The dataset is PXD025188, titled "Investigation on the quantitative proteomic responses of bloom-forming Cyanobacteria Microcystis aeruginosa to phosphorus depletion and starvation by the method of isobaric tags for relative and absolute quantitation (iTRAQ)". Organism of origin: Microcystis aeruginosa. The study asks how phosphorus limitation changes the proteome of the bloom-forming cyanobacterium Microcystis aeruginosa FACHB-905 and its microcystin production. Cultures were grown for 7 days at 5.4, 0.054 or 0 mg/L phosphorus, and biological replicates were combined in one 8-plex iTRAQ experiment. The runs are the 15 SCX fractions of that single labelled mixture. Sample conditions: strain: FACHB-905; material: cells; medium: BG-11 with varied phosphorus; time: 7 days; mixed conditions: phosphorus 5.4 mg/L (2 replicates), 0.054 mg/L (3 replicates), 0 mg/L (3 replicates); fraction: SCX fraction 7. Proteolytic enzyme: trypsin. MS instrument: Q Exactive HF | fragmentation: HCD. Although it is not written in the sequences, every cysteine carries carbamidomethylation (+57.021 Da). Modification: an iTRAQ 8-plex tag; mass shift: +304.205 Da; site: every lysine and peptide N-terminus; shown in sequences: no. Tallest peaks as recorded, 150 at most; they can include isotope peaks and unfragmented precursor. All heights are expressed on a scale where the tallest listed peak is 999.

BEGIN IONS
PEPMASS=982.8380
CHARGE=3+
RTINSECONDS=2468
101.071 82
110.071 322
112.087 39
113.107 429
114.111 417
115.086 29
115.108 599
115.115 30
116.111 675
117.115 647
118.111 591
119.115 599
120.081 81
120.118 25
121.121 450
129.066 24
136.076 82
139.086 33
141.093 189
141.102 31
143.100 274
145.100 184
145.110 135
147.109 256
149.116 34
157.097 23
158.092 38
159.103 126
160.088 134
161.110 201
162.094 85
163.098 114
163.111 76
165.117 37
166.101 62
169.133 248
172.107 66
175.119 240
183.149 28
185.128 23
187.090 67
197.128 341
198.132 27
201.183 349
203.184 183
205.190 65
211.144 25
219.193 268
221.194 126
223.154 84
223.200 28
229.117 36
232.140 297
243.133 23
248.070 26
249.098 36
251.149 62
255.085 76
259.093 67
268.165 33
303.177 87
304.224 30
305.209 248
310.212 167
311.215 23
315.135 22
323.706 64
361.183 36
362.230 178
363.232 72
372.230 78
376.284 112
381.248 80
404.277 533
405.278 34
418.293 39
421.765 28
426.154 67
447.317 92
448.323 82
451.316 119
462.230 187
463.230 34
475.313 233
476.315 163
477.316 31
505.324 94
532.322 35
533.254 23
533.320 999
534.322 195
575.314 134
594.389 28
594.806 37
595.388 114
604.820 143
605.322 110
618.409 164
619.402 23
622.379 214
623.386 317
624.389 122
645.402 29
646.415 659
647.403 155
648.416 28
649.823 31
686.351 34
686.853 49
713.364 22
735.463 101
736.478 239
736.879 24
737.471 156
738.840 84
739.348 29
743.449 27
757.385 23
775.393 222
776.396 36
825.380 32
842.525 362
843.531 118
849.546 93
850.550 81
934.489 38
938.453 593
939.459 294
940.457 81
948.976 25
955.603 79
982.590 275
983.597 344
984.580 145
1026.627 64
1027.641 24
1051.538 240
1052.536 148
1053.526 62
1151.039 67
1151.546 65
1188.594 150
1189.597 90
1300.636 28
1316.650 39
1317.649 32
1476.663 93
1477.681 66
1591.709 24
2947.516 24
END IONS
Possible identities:
1. VEIPVIASGGAGNCQHIYEALTEGR selected as M+1 (prob. 60%)
2. VEIPVIASGGAGN(+0.98)CQHIYEALTEGR (prob. 25%)
Species: Microcystis aeruginosa | Precursor neutral mass: 2945.492 Da (M+1 peak)
Peaks accounted for under the best match: 101.071 -> Imm-Q, 110.071 -> Imm-H, 112.087 -> Imm-R-NH3, 113.107 -> reporter ion, 114.111 -> reporter ion, 115.108 -> reporter ion, 115.115 -> reporter ion, 116.111 -> reporter ion, 117.115 -> reporter ion, 118.111 -> reporter ion, 119.115 -> reporter ion, 120.118 -> reporter ion, 121.121 -> reporter ion, 129.066 -> GA internal, 136.076 -> Imm-Y, 158.092 -> y1-NH3, 169.133 -> PV-CO internal, 175.119 -> y1, 183.149 -> IP-CO internal, 185.128 -> IA internal, 197.128 -> PV internal, 198.132 -> PV internal isotope, 211.144 -> IP internal, 223.154 -> HI-CO internal, 232.140 -> y2, 243.133 -> EI internal, 251.149 -> HI internal, 305.209 -> cleaved tag, 310.212 -> IPV internal, 311.215 -> IPV internal isotope, 361.183 -> y3, 376.284 -> a1, 381.248 -> PVIA internal, 404.277 -> b1, 405.278 -> b1 isotope, 426.154 -> CQH internal, 462.230 -> y4, 463.230 -> y4 isotope, 505.324 -> a2, 533.320 -> b2, 534.322 -> b2 isotope, 575.314 -> y5, 594.806 -> y10^2+, 618.409 -> a3, 646.415 -> b3, 649.823 -> y11-H2O^2+, 738.840 -> y12^2+, 739.348 -> y12^2+ isotope, 743.449 -> b4, 757.385 -> y7-H2O, 775.393 -> y7, 776.396 -> y7 isotope, 842.525 -> b5, 843.531 -> b5 isotope, 938.453 -> y8, 939.459 -> y8 isotope, 940.457 -> y8 2nd isotope, 955.603 -> b6, 1026.627 -> b7, 1051.538 -> y9, 1052.536 -> y9 isotope, 1188.594 -> y10, 1189.597 -> y10 isotope, 1316.650 -> y11, 1317.649 -> y11 isotope, 1476.663 -> y12